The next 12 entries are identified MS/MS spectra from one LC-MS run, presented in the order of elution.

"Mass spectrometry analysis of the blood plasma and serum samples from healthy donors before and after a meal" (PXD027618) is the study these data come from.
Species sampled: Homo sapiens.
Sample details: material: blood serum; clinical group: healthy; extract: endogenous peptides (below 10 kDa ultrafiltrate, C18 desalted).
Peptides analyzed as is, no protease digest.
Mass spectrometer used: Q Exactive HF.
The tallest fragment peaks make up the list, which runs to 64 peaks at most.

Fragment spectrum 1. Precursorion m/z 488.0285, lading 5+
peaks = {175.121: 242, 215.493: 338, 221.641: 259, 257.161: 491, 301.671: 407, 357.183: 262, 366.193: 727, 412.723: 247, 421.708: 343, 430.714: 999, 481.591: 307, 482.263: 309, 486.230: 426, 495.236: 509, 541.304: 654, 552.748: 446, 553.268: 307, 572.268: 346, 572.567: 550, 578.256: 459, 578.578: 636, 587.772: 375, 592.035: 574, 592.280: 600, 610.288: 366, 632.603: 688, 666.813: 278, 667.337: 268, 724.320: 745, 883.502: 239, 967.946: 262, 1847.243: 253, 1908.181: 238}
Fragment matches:
175.12: y1
301.67: y5^2
366.19: y6^2
430.71: y7^2
495.24: y8^2
552.75: y9^2
578.26: y14^3
632.60: y15^3
357.18: b3
541.30: b5
666.81: b11^2
724.32: b12^2
421.71: y7-H2O^2
486.23: y8-H2O^2
Putative peptide: AERIAYQRNDDDEEEAARER
Conf.: very likely
Precursor error: -0.0 ppm; Bonds covered: 9 of 19; Order not shown by the fragments: A1-R3, I4-A5, Q7-D11, A16-E19

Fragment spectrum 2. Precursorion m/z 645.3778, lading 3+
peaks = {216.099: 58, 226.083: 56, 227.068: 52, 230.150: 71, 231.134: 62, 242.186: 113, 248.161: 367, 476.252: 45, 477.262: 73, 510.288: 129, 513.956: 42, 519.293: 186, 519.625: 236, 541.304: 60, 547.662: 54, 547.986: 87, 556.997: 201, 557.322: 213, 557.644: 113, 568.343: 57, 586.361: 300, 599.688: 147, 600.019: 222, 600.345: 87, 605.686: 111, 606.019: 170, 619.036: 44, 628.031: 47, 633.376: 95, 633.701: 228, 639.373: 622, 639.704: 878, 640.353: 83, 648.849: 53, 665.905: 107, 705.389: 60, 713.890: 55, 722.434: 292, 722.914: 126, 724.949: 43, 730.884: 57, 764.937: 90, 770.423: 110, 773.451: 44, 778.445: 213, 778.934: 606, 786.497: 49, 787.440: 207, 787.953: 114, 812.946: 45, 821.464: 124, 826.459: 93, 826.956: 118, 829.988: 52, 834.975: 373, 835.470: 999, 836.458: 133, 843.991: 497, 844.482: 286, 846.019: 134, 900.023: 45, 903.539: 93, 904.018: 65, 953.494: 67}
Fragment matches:
248.16: y2
836.46: y7
724.95: y12^2
846.02: y15^2
903.54: y16^2
730.88: b13^2
787.44: b14^2
843.99: b15^2
230.15: y2-H2O
231.13: y2-NH3
226.08: b2-H2O
227.07: b2-NH3
953.49: b9-NH3
477.26: b9-NH3^2
541.30: b10-NH3^2
648.85: b12-NH3^2
778.45: b14-H2O^2
778.93: b14-NH3^2
834.98: b15-H2O^2
835.47: b15-NH3^2
216.10: a2
639.37: parent-H2O^3
639.70: parent-NH3^3
242.19: internal LK
476.25: internal SQFL
787.95: b14^2 M+1
844.48: b15^2 M+1
Putative peptide: QDGGKSRLKKSQFLIKT
Conf.: very likely
Precursor error: +0.3 ppm; Bonds covered: 7 of 16; Order not shown by the fragments: G3-K5, S6-K10, S11-F13, K16-T17

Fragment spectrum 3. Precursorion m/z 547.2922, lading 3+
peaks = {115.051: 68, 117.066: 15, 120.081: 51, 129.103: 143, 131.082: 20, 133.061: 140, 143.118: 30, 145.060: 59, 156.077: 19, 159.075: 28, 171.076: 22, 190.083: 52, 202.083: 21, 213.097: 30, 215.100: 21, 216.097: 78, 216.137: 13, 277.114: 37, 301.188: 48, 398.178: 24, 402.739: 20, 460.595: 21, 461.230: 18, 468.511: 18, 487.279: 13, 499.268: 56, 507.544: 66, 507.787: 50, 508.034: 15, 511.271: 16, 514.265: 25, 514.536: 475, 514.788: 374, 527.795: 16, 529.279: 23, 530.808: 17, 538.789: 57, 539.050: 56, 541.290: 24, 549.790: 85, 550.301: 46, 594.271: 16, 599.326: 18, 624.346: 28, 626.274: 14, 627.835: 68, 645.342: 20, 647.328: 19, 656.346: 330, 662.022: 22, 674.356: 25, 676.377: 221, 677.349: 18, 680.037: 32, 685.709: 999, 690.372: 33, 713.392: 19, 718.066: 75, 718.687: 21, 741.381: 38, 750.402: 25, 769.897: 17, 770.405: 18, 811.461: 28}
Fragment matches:
549.79: y12^2
627.84: y14^2
741.38: y17^2
769.90: y18^2
159.08: b2
216.10: b3
599.33: b8
656.35: b9
647.33: y15-H2O^2
131.08: a2
541.29: parent-H2O^3
550.30: y12^2 M+1
770.41: y18^2 M+1
Putative peptide: TGGIGGVGGTGGVGNRAPR
Conf.: very likely
Precursor error: -0.1 ppm; Bonds covered: 7 of 18; Order not shown by the fragments: I4-G5, G6-V7, T10-R19

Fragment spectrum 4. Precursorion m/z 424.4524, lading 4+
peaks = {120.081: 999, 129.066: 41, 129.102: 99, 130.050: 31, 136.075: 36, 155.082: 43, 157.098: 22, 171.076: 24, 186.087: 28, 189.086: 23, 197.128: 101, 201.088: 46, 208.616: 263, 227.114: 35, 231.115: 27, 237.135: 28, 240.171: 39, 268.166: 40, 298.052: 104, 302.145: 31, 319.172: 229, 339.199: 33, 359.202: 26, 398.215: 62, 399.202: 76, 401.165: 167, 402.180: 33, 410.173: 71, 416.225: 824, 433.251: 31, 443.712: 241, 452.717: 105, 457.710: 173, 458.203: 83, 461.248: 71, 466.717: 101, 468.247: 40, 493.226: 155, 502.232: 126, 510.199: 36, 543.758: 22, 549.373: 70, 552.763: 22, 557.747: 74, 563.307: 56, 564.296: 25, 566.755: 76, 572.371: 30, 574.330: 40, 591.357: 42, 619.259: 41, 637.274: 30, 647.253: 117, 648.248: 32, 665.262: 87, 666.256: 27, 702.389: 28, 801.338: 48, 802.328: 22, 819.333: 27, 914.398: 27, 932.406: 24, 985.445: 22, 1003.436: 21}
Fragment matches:
319.17: y3
416.23: y4
208.62: y4^2
665.26: b6
819.33: b8
410.17: b8^2
466.72: b9^2
502.23: b10^2
566.76: b11^2
302.15: y3-NH3
398.22: y4-H2O
399.20: y4-NH3
510.20: b5-H2O
647.25: b6-H2O
401.17: b8-H2O^2
457.71: b9-H2O^2
985.45: b10-H2O
493.23: b10-H2O^2
557.75: b11-H2O^2
189.09: a2
637.27: a6
155.08: internal PG
201.09: internal AE
268.17: internal PGI
339.20: internal PGIA
468.25: internal PGIAE
120.08: immonium F
648.25: b6-H2O M+1
666.26: b6 M+1
Putative peptide: ESSSHHPGIAEFPSRG
Conf.: very likely
Precursor error: -0.2 ppm; Bonds covered: 7 of 15; Order not shown by the fragments: E1-H6, P7-G8, S14-G16

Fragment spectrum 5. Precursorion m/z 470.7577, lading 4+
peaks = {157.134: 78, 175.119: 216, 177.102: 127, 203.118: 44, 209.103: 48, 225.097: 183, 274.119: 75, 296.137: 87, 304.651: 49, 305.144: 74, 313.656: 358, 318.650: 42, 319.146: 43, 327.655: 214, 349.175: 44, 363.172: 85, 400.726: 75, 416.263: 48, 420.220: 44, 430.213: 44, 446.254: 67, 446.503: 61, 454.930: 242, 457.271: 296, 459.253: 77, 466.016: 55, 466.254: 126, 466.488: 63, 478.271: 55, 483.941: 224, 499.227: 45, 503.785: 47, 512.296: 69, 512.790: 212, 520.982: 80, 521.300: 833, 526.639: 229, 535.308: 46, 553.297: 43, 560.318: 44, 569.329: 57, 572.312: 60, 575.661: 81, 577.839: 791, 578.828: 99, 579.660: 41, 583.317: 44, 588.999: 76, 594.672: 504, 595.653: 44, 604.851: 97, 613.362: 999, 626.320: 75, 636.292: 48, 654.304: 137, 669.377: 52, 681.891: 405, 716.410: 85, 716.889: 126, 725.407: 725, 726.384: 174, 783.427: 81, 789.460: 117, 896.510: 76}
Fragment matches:
175.12: y1
726.38: y6
896.51: y8
512.79: y9^2
604.85: y11^2
669.38: y12^2
521.30: b10^2
577.84: b11^2
503.79: y9-H2O^2
512.30: b10-H2O^2
569.33: b11-NH3^2
157.13: a2
466.25: parent-H2O^4
Putative peptide: IATKEELAQGIDIPEPR
Conf.: very likely
Precursor error: -1.8 ppm; Bonds covered: 7 of 16; Order not shown by the fragments: I1-E5, L7-A8, D12-P16

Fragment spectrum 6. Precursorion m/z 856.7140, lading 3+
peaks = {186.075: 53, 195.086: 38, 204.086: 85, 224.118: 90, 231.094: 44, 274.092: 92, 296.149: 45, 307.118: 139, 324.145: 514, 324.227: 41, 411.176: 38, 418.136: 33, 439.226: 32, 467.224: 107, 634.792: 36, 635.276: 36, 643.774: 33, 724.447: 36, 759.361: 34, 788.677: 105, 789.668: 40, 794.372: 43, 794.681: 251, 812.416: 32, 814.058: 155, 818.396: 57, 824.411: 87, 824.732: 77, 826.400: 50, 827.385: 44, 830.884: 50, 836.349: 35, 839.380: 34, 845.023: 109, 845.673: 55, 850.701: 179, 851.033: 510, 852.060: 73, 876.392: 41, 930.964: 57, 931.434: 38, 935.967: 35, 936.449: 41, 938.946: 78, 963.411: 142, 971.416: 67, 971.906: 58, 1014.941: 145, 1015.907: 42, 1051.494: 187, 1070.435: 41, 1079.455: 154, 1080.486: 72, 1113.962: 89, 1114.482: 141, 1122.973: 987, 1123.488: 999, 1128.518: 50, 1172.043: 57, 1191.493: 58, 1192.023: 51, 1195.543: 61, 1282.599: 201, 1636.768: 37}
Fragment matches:
231.09: y2
1195.54: y12
1282.60: y13
971.42: y19^2
1014.94: y20^2
1079.46: y21^2
1122.97: y22^2
1191.49: y23^2
794.68: y23^3
324.15: b2
411.18: b3
643.77: b11^2
836.35: b16^2
936.45: y9-H2O
1080.49: y11-H2O
1070.44: y21-H2O^2
1113.96: y22-H2O^2
1114.48: y22-NH3^2
634.79: b11-H2O^2
635.28: b11-NH3^2
827.39: b16-H2O^2
296.15: a2
850.70: parent-H2O^3
851.03: parent-NH3^3
971.91: y19^2 M+1
1123.49: y22^2 M+1
Putative peptide: WHSESGSFRPDSPGSGNARPNNPD
Conf.: very likely
Precursor error: +1.1 ppm; Bonds covered: 9 of 23; Order not shown by the fragments: G6-D11, P13-G16, N17-N22, P23-D24

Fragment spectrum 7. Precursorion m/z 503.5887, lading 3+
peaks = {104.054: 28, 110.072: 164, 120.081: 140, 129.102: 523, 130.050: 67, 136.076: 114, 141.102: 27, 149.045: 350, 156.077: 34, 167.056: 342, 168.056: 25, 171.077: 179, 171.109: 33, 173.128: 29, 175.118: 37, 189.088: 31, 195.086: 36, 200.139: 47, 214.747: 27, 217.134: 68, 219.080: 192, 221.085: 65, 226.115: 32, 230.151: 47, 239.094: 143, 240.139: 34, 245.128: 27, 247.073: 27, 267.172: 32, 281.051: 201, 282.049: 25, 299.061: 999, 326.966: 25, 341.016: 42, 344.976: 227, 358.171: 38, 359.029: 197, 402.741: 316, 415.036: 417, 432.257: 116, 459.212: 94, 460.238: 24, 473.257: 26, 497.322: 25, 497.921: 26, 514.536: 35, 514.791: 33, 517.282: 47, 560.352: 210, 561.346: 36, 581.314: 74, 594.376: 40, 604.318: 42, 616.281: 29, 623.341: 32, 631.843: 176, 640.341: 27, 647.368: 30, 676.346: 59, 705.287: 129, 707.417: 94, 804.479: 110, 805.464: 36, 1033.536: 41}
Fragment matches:
432.26: y4
560.35: y5
707.42: y6
804.48: y7
402.74: y7^2
1033.54: y9
517.28: y9^2
581.31: y10^2
631.84: y11^2
247.07: b2
705.29: b6
623.34: y11-NH3^2
219.08: a2
497.92: parent-NH3^3
358.17: internal KND
459.21: internal TKND
104.05: immonium M
120.08: immonium F
561.35: y5 M+1
Putative peptide: DMTKNDPFKARVS
Conf.: near certain
Precursor error: -0.7 ppm; Bonds covered: 7 of 12; Order not shown by the fragments: D1-M2, N5-D6, A10-S13

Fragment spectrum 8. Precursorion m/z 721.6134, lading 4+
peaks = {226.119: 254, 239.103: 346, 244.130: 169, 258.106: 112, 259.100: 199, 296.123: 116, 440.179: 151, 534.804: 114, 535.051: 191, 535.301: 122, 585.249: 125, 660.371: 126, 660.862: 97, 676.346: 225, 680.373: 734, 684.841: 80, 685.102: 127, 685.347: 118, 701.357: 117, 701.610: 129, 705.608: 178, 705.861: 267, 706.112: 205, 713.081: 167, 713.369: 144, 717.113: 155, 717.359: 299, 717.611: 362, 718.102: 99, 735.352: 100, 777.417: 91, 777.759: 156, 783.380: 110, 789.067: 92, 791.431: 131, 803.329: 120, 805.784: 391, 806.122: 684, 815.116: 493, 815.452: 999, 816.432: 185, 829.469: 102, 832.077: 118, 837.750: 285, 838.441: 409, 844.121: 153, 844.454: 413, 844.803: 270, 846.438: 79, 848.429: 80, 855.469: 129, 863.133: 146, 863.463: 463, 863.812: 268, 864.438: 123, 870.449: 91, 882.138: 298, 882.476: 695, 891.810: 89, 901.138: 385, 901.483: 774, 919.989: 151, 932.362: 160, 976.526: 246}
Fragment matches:
735.35: y6
863.46: y7
976.53: y8
660.37: y11^2
791.43: y13^2
855.47: y14^2
919.99: y15^2
837.75: y21^3
585.25: b5
803.33: b7
932.36: b8
258.11: y2-H2O
259.10: y2-NH3
846.44: y7-NH3
705.61: parent-CH4SO^4
717.11: parent-H2O^4
717.36: parent-NH3^4
660.86: y11^2 M+1
705.86: parent-CH4SO^4 M+1
706.11: parent-CH4SO^4 M+2
717.61: parent-NH3^4 M+1
Putative peptide: [Acetyl]-SDKPDM[Oxidation]AEIEKFDKSKLKKTETQE
Conf.: very likely
Precursor error: +0.9 ppm; Bonds covered: 11 of 23; Order not shown by the fragments: S1-K3, P4-D5, M6-A7, F12-D13, K14-K16, K19-E24

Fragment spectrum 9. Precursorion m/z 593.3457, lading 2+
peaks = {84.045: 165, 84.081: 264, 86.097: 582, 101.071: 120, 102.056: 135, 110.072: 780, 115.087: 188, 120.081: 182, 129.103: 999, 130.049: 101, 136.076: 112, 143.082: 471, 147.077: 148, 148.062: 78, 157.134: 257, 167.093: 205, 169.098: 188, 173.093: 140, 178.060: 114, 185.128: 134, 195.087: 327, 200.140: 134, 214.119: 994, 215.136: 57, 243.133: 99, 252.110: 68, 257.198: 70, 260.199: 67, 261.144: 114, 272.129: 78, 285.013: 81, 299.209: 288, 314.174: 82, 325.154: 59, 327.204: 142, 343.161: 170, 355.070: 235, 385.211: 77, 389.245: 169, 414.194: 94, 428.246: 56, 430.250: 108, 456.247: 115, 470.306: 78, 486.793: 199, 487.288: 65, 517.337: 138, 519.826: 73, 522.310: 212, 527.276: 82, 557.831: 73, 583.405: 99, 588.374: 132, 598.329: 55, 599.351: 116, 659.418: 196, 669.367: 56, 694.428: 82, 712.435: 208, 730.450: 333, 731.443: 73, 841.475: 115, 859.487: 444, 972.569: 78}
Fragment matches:
148.06: y1
261.14: y2
389.25: y3
517.34: y4
588.37: y5
659.42: y6
730.45: y7
859.49: y8
430.25: y8^2
972.57: y9
486.79: y9^2
522.31: y10^2
557.83: y11^2
143.08: b2
214.12: b3
327.20: b4
456.25: b5
527.28: b6
598.33: b7
669.37: b8
519.83: b11^2
130.05: y1-H2O
243.13: y2-H2O
712.44: y7-H2O
841.48: y8-H2O
115.09: a2
299.21: a4
428.25: a5
157.13: internal AI-CO
185.13: internal AI
200.14: internal AK
257.20: internal KK
272.13: internal EAA
314.17: internal AIE
343.16: internal EAAA
385.21: internal AAIE
84.05: immonium E-H2O
84.08: immonium K-NH3
86.10: immonium L/I
102.06: immonium E
487.29: y9^2 M+1
731.44: y7 M+1
Putative peptide: AAAIEAAAKKLE
Conf.: near certain
Precursor error: +0.3 ppm; Bonds covered: 11 of 11; Order not shown by the fragments: none

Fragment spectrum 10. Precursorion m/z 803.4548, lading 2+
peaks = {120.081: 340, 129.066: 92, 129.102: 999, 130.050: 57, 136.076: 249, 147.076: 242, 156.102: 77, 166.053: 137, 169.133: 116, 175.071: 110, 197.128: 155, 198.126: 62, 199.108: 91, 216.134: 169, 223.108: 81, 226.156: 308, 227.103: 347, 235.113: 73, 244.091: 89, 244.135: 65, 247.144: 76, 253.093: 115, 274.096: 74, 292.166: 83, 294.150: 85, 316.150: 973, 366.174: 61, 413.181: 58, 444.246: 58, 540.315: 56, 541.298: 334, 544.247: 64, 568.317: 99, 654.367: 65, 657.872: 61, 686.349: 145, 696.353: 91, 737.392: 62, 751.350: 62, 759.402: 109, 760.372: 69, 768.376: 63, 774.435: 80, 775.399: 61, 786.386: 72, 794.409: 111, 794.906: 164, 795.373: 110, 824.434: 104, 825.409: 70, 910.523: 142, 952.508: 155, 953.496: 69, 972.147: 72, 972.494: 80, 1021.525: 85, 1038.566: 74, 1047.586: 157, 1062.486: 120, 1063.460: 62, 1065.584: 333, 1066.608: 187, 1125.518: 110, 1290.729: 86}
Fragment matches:
316.15: y3
444.25: y4
541.30: y5
654.37: y6
910.52: y9
1038.57: y10
657.87: y12^2
292.17: b2
568.32: b4
696.35: b5
824.43: b7
952.51: b8
1065.58: b9
1290.73: b11
1021.53: y10-NH3
1047.59: b9-H2O
540.32: a4
794.91: parent-NH3^2
136.08: immonium Y
953.50: b8 M+1
Putative peptide: KYYLQGAKIPKPEA
Conf.: near certain
Precursor error: +1.5 ppm; Bonds covered: 8 of 13; Order not shown by the fragments: K1-Y2, Y3-L4, G6-A7, P12-A14

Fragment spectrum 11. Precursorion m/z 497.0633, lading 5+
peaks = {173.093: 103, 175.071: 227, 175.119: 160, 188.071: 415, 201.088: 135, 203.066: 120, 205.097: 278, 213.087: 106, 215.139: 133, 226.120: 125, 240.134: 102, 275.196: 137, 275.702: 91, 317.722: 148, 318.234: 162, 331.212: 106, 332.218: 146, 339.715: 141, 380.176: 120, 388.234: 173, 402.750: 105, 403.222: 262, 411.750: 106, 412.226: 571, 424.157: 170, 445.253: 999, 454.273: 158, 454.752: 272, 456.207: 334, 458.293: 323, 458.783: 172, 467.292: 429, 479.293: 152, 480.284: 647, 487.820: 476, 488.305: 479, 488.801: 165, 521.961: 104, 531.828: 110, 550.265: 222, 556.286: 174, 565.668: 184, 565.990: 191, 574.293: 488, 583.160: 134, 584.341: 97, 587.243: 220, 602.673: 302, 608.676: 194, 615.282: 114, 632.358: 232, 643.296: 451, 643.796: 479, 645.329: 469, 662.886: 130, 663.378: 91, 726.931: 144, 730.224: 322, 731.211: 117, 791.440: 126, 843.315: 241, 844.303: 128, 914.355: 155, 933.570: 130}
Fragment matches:
531.83: y9^2
662.89: y11^2
726.93: y12^2
791.44: y13^2
565.67: y14^3
608.68: y15^3
632.36: y16^3
456.21: b4
587.24: b5
458.78: y8-H2O^2
226.12: b2-H2O
643.80: b11-H2O^2
663.38: y11^2 M+1
Putative peptide: DKPDMAEIEKFDKSKLKKTET
Conf.: very likely
Precursor error: -1.3 ppm; Bonds covered: 8 of 20; Order not shown by the fragments: D1-D4, F11-D12, K13-T21

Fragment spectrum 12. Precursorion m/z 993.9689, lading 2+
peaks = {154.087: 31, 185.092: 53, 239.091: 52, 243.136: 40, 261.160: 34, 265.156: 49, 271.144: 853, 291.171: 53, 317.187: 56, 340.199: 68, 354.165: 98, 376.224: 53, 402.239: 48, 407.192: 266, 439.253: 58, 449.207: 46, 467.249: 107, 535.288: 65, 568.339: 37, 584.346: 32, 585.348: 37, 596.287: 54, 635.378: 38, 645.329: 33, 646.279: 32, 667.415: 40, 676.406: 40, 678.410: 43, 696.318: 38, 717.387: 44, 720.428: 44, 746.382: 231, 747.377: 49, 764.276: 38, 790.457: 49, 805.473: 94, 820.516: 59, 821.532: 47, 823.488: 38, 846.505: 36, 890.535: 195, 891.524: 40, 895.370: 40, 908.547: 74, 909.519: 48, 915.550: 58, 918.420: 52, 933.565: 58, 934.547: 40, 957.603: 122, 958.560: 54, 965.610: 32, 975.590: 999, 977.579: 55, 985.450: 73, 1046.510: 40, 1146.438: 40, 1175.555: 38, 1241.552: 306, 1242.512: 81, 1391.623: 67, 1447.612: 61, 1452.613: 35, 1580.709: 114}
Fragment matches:
407.19: y4
535.29: y5
746.38: y7
918.42: y9
1046.51: y10
1175.56: y11
1391.62: y13
696.32: y13^2
354.17: b3
467.25: b4
596.29: b5
1241.55: b11
1452.61: b13
1580.71: b14
439.25: a4
985.45: parent-NH3^2
340.20: internal PNK
747.38: y7 M+1
Putative peptide: [Gln->pyro-Glu]-QEILESEEKGDPNKPSGF
Conf.: near certain
Precursor error: +0.7 ppm; Bonds covered: 9 of 17; Order not shown by the fragments: Q1-I3, S6-E7, G10-D11, P12-N13, P15-F18